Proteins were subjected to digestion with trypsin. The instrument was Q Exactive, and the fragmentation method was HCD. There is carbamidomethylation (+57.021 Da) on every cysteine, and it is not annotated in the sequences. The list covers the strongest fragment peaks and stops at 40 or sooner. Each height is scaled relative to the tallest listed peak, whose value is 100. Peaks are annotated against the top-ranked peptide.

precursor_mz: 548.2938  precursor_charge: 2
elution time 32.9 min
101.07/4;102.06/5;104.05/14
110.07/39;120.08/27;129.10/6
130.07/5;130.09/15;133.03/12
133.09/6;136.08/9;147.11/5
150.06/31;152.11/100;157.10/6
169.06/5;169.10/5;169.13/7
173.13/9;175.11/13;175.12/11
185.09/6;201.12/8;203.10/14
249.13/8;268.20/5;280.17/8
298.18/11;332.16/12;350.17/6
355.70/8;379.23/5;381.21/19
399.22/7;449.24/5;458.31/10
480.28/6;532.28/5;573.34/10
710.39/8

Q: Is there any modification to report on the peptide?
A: Reportable modification: yes; crotonylation on K6.

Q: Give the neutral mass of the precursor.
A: 1094.573 Da = 2 × (m/z − 1.00728).

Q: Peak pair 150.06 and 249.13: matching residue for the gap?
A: Here the gap is 99.07, a match for valine (V) with its residue mass of 99.07.

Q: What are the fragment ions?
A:
ion	m/z
y1	150.06
imm. F	120.08
int(TK[Crotonyl]T-H2O)	381.21
b2	203.10
imm. M	104.05
a2	175.11
b3-H2O	332.16
y2	249.13
int(TK[Crotonyl]T)	399.22
b3	350.17
b2-H2O	185.09
b5-H2O	532.28
b4	449.24

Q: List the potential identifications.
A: TTFVTK[Crotonyl]TVM 98%

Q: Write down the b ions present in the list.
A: b2, b3 and b4.